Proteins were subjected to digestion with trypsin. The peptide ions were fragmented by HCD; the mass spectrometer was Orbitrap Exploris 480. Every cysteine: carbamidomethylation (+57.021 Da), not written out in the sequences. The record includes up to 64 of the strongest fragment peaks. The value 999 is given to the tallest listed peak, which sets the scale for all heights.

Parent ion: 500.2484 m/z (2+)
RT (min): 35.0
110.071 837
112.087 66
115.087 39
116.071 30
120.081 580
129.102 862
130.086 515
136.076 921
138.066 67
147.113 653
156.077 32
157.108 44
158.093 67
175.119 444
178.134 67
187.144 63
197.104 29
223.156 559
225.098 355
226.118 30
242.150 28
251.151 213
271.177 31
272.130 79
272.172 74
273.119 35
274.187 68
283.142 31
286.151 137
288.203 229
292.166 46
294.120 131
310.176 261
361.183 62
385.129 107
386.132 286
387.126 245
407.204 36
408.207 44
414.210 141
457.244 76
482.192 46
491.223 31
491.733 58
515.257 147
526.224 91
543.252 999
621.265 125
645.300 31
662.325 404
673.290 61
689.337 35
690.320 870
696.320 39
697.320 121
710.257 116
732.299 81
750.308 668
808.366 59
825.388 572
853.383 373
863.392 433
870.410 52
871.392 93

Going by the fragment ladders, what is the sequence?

The precursor m/z of 500.2484 at charge 2+ translates to a neutral mass of 998.482 Da.

y series (read from the C-terminus; start 19.018, water plus a proton):
y1 147.113: +128.095 = K
y2 310.176: +163.063 = Y
y3 457.244: +147.068 = F
From the last y ion up to MH+: 542.25 = an unread stretch

b ladder, read from the N-terminal end, beginning with a proton (1.007):
b2 286.151: +285.144 = a gap consistent with E + R, or V + W
b3 414.210: +128.059 = Q
b4 543.252: +129.042 = E
b5 690.320: +147.068 = F
b6 853.383: +163.063 = Y
MH+ minus water minus the last b ion: 128.10 = K

Together the steps give <285.144>QEFYK, with each open stretch written as its mass.

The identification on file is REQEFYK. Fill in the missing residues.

285.144: RE, 285.144 by calculation
The whole peptide comes to 998.482 Da, against 998.482 measured.

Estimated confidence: confident, 98%
Fragment annotation:
mz,ion
543.252,b(4)
136.076,Imm-Y
690.320,b(5)
129.102,y(1)-H2O
147.113,y(1)
120.081,Imm-F
825.388,a(6)
130.086,y(1)-NH3
662.325,a(5)
853.383,b(6)
310.176,y(2)
515.257,a(4)
414.210,b(3)
286.151,b(2)
697.320,y(5)-NH3
526.224,b(4)-NH3
272.130,b(4)++
457.244,y(3)
112.087,Imm-R-NH3
673.290,b(5)-NH3
491.733,precursor-NH3++
292.166,y(2)-H2O